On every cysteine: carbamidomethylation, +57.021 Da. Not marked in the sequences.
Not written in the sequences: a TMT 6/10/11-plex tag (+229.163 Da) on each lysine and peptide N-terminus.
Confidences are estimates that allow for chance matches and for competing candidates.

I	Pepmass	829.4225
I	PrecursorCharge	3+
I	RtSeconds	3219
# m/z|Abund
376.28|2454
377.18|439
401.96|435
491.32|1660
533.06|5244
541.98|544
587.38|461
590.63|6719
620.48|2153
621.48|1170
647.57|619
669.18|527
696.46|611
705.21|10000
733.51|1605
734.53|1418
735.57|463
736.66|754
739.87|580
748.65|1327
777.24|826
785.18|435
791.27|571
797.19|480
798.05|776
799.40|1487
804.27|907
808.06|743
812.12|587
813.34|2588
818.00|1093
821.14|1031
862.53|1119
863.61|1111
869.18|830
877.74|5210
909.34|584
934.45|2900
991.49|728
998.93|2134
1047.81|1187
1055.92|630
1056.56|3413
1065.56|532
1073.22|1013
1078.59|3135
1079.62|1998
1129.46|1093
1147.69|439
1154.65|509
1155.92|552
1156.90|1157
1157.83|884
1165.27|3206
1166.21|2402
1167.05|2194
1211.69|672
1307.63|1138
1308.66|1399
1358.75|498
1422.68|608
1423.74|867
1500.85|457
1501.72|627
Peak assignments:
y_1: 376.28
y_2: 491.32
y_3: 620.48
y_4: 733.51
y_5: 862.53
y_6: 991.49
y_7: 1078.59
y_9: 1307.63
y_10: 1422.68
b_1: 587.38
b_3++: 401.96
b_5++: 533.06
b_6++: 590.63
b_7++: 647.57
b_8++: 705.21
b_9++: 748.65
b_10++: 813.34
b_11++: 877.74
b_12++: 934.45
b_13++: 998.93
b_14++: 1055.92
y_1 13C: 377.18
y_3 13C: 621.48
y_7 13C: 1079.62
Match: KQSFDDNDSEELEDK, 99%
Mods: only the fixed ones | Formula: C97[13C]12H171N22[15N]3O40 | Calculated mass: 2485.2429 Da | Mass error: +1.1 ppm | Backbone bonds with an ion: 12 of 14 | Protein match: Eukaryotic translation initiation factor 5B (EIF5B, O60841) | Measured neutral mass: 2485.246 Da

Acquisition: Species: Homo sapiens. Conditions of this sample: run type: fraction series; strain: Jurkat; material: cells; health: T-cell acute lymphoblastic leukemia cell line; time: 4 hours; tmt channels: vehicle (DMSO) x3, ALV1 1 µM, ALV2 1 µM; fraction: 16. Peptides were produced with trypsin as the protease. Acquired on Orbitrap Fusion Lumos with CID. Fragments were measured at unit resolution, so match them within 0.5 m/z.